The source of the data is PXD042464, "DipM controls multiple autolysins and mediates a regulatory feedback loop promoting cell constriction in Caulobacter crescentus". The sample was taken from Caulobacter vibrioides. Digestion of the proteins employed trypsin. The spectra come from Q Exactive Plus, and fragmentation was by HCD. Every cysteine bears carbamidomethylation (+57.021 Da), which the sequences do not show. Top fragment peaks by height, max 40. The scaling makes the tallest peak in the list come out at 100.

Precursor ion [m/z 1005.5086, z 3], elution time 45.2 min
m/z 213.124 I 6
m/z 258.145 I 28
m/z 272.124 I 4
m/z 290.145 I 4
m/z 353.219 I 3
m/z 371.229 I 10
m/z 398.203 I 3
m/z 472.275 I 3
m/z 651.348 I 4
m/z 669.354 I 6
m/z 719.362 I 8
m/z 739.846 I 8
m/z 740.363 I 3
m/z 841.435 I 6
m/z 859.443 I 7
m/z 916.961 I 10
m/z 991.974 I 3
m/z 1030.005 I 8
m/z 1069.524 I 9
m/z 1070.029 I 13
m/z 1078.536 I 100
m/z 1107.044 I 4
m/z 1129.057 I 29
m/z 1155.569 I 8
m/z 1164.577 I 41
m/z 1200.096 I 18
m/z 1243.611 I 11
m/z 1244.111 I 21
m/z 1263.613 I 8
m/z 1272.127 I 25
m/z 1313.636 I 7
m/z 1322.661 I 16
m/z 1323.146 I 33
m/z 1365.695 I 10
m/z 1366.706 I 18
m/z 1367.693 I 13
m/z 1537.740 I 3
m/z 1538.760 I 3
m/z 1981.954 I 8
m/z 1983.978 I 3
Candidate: SAVLTGSAATPPEGAILPETYEVQRGEDR [very likely]
Mods: none
Error: +1.6 ppm
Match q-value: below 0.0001
From protein: Endolytic murein transglycosylase (mltG, A0A0H3C7B6)
Residues: 157-185
Protein's organism: Caulobacter vibrioides
Measured neutral mass: 3013.504 Da
Residues the ladder does not order: S1-V3, P12-E13, G14-L17, P18-E27, D28-R29
Fragment ions:
290.145  y2
739.846  y12^2+
916.961  y16^2+
1030.005  y18^2+
1078.536  y19^2+
1129.057  y20^2+
1164.577  y21^2+
1200.096  y22^2+
1243.611  y23^2+
1272.127  y24^2+
258.145  b3
371.229  b4
472.275  b5
859.443  b10
1069.524  y19-H2O^2+
1070.029  y19-NH3^2+
1155.569  y21-H2O^2+
1263.613  y24-NH3^2+
1313.636  y25-H2O^2+
353.219  b4-H2O
669.354  b8-H2O
841.435  b10-H2O
1244.111  y23^2+ iso1